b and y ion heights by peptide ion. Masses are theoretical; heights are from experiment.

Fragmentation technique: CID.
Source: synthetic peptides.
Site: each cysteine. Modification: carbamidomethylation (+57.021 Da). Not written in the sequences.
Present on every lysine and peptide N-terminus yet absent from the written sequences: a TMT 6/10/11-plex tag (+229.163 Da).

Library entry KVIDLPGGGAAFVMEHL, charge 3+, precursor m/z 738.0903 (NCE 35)
269.161 90 y2
294.218 20 b1 2+
343.752 30 b2 2+
398.203 30 y3
400.294 50 b3 2+
457.807 999 b4 2+
514.349 260 b5 2+
529.244 90 y4
544.763 10 y11 2+
562.876 80 b6 2+
587.428 40 b1
591.387 140 b7 2+
593.290 90 y12 2+
619.897 40 b8 2+
628.312 40 y5
648.408 140 b9 2+
649.832 50 y13 2+
683.927 310 b10 2+
686.497 60 b2
707.345 30 y14 2+
719.445 719 b11 2+
775.381 40 y6
792.979 609 b12 2+
799.581 20 b3
842.514 509 b13 2+
846.418 30 y7
908.034 180 b14 2+
914.608 130 b4
917.455 90 y8
972.555 549 b15 2+
974.476 90 y9
1027.692 190 b5
1031.498 40 y10
1088.519 40 y11
1185.572 120 y12
1298.656 70 y13
1437.883 10 b11

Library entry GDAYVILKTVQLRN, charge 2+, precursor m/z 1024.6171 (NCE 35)
402.219 300 b2
473.256 80 b3
530.305 50 y4
544.343 10 y7 2+
600.885 40 y8 2+
629.373 70 y5
636.319 250 b4
657.427 50 y9 2+
659.910 50 b8 2+
706.961 110 y10 2+
710.434 150 b9 2+
730.421 170 y6
735.387 330 b5
759.968 50 b10 2+
788.493 30 y11 2+
824.011 999 y12 2+
848.472 240 b6
880.540 430 b12 2+
881.525 320 y13 2+
958.590 809 b13 2+
961.556 150 b7
1087.678 230 y7
1200.763 250 y8
1313.847 230 y9
1318.813 140 b8
1412.915 160 y10
1419.861 80 b9
1518.930 50 b10
1575.978 70 y11
1646.988 220 b11
1760.072 30 b12
1762.042 40 y13

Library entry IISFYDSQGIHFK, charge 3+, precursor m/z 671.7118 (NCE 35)
330.705 300 y3 2+
343.254 60 b1
376.276 320 y1
387.247 30 y4 2+
415.758 80 y5 2+
456.338 70 b2
479.787 10 y6 2+
523.344 999 y2
543.370 60 b3
580.817 20 y8 2+
660.403 519 y3
662.348 70 y9 2+
690.439 120 b4
735.883 20 y10 2+
745.896 300 b11 2+
773.487 70 y4
779.399 40 y11 2+
819.430 140 b12 2+
830.509 110 y5
835.941 80 y12 2+
853.502 80 b5
968.529 330 b6
1045.599 10 y7
1055.561 40 b7
1183.620 40 b8
1240.641 110 b9
1353.725 110 b10

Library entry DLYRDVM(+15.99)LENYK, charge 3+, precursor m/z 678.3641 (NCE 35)
376.276 250 y1
446.740 999 b5 2+
539.339 250 y2
653.382 500 y3
690.855 250 b9 2+
844.948 250 y11 2+

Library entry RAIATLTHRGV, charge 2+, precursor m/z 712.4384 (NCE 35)
331.209 30 y3
341.703 10 y6 2+
371.742 10 b5 2+
386.271 200 b1
428.284 10 b6 2+
457.308 50 b2
468.268 90 y4
478.808 30 b7 2+
484.288 20 y9 2+
519.806 10 y10 2+
547.338 210 b8 2+
569.315 50 y5
570.393 80 b3
625.388 999 b9 2+
641.430 230 b4
653.899 480 b10 2+
682.399 410 y6
742.477 40 b5
783.447 50 y7
854.484 100 y8
855.561 140 b6
956.609 100 b7
967.568 120 y9
1038.605 360 y10
1093.668 80 b8
1249.769 60 b9

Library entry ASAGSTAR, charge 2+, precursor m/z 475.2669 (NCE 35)
175.119 698 y1
246.156 132 y2
301.207 415 b1
325.167 57 y7 2+
347.204 94 y3
388.239 302 b2
434.236 377 y4
459.276 942 b3
491.257 245 y5
516.298 434 b4
562.294 264 y6
603.330 565 b5
649.326 905 y7
704.378 961 b6
775.415 999 b7